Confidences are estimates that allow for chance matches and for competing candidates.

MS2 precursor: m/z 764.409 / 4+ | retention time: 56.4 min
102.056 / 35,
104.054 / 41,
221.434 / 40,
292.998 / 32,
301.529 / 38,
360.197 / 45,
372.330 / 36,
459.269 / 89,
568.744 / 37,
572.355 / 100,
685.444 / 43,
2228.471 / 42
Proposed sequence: AMLVGAGEMAELAAMHLLTSGVSEILVANR [0.60]
Measured neutral mass: 3053.607 Da
Peaks accounted for: {"360.197": "y3", "459.269": "y4", "572.355": "y5", "685.444": "y6", "102.056": "immonium E", "104.054": "immonium M"}

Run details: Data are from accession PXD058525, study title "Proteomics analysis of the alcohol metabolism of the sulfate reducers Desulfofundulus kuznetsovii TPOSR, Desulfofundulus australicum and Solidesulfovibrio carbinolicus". Recorded for this sample: material: cells; genotype: wild type; treatment: electron donor: methanol; dose: 20 mM; medium: sulfate basal medium with cobalt and vitamin B12; time: mid-exponential phase. Proteins were digested with trypsin. Note that the data were acquired on Orbitrap Exploris 480 with HCD fragmentation.